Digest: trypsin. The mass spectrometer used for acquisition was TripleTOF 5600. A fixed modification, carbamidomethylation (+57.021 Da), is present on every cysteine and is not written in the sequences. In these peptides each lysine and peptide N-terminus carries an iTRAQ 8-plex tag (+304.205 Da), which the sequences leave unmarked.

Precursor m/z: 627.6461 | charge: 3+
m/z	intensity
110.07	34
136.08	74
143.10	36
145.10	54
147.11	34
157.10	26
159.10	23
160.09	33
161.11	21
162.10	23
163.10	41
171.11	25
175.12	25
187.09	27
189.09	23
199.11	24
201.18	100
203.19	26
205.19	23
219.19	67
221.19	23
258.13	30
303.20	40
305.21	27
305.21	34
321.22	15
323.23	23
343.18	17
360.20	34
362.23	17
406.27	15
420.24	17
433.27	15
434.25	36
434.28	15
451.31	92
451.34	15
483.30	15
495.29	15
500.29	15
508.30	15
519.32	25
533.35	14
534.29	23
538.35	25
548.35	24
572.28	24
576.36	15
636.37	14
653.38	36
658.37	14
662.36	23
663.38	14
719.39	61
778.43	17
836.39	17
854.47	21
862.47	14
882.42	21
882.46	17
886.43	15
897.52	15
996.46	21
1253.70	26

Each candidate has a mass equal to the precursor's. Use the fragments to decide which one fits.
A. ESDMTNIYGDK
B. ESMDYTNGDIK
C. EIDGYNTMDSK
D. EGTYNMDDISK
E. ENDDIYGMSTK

C
A count of matched b and y ions gives 2 for A, 2 for B, 7 for C, 3 for D and 2 for E.

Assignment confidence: 0.99
Peak labels:
ion	m/z
y1	451.31
immonium Y	136.08
b4	719.39
y3	653.38
b1	434.25
tag ion	305.21
y2	538.35
b3	662.36
b5	882.46